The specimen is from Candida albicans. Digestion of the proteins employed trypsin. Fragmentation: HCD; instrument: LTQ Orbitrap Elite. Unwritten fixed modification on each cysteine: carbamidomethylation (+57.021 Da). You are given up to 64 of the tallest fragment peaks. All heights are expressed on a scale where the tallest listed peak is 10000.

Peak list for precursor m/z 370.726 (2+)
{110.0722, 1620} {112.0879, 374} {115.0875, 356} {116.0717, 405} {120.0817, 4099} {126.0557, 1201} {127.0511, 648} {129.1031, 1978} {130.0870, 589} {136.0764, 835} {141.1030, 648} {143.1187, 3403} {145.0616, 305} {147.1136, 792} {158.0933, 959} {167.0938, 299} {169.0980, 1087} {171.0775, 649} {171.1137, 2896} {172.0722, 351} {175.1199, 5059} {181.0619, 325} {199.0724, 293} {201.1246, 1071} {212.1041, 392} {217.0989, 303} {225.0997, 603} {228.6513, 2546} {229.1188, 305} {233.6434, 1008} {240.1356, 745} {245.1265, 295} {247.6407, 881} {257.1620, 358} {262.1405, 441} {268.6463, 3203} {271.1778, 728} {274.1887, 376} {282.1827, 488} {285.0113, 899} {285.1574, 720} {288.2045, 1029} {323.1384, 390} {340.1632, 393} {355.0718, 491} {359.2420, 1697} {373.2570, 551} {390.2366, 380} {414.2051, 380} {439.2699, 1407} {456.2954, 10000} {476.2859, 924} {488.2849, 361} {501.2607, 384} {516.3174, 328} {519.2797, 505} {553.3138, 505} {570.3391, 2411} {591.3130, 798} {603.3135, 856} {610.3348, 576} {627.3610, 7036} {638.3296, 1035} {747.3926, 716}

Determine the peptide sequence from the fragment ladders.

With m/z 370.726 and charge 2+, the precursor has a neutral mass of 739.437 Da.

y series, read from the C-terminus, starting from water plus a proton (19.018):
y1 175.1199: +156.1021 = R
y2 288.2045: +113.0846 = L/I
y3 359.2420: +71.0375 = A
y4 456.2954: +97.0534 = P
y5 570.3391: +114.0437 = N
y6 627.3610: +57.0219 = G
What is left from the last y ion to MH+: 113.08 = L/I

b ions, from the N-terminus, starting at a proton (1.007):
b2 171.1137: +170.1064 = tentatively A + V, or G + L/I, order unknown
b3 285.1574: +114.0437 = N

LGNPALR is the matched peptide, and its calculated mass is 739.434 Da. The mass differences alone cannot distinguish L from I.

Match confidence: high
Assignments: 456.2954 [y4], 627.3610 [y6], 175.1199 [y1], 143.1187 [a2], 171.1137 [b2], 228.6513 [y4(2+)], 570.3391 [y5], 359.2420 [y3], 439.2699 [y4-17], 169.0980 [int. PA], 288.2045 [y2], 158.0933 [y1-17], 271.1778 [y2-17], 285.1574 [b3], 141.1030 [int. PA-28], 610.3348 [y6-17], 553.3138 [y5-17], 282.1827 [int. PAL], 340.1632 [int. GNPA], 212.1041 [int. NP], 112.0879 [imm R-17], 257.1620 [a3], 172.0722 [int. GN]